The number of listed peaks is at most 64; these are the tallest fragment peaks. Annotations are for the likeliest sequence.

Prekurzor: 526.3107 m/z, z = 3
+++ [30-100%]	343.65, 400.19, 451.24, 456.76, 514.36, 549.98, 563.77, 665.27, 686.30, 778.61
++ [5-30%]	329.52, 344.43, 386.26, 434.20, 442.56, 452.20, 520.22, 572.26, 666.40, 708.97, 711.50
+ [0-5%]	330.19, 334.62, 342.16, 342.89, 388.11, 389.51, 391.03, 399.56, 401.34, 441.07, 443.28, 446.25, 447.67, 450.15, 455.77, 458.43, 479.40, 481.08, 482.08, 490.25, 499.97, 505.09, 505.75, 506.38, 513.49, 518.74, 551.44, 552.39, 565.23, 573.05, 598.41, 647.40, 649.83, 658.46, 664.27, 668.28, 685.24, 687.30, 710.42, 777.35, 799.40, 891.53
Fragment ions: 451.24 [y1+ +K[iTRAQ8plex]] | 665.27 [y3+ +DV] | 778.61 [y4+ +L] | 891.53 [y5+ +I] | 446.25 [y5++] | 572.26 [y7++ +DH] | 686.30 [b3+ +[iTRAQ8plex]-EDH] | 799.40 [b4+ +I] | 400.19 [b4++] | 456.76 [b5++ +L] | 514.36 [b6++ +D] | 563.77 [b7++ +V] | 668.28 [b3-H2O+] | 343.65 [b3++ or y6+++] | 520.22 [p-H2O+++] | 452.20 [y1+ 13C] | 666.40 [y3+ 13C] | 687.30 [b3+ 13C]
Suggested sequence: [iTRAQ8plex]-EDHILDVK[iTRAQ8plex] (99%)
Modified residues: an iTRAQ 8-plex tag on the N-terminus and an iTRAQ 8-plex tag on K8 | Calculated monoisotopic mass: 1575.9082 Da | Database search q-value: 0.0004 | From protein: Dihydrolipoyl dehydrogenase, mitochondrial (LPD1, P09624) | Location: 161-168 | Taxon: Saccharomyces cerevisiae | Measured neutral mass: 1575.910 Da

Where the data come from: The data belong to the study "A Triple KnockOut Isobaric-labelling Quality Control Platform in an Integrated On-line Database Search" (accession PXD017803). Sample origin: Saccharomyces cerevisiae. The study presents a quality control platform for isobaric-tag (TMTpro) quantification built on a Triple Knock-Out yeast digest standard, in which knockout channels reveal ratio compression from ion interference. Labelled standard digests are acquired with different acquisition methods to compare interference and instrument performance. The peptides result from digestion with trypsin. MS2 fragmentation method: CID. Low-resolution MS/MS; allow 0.5 m/z on fragment masses.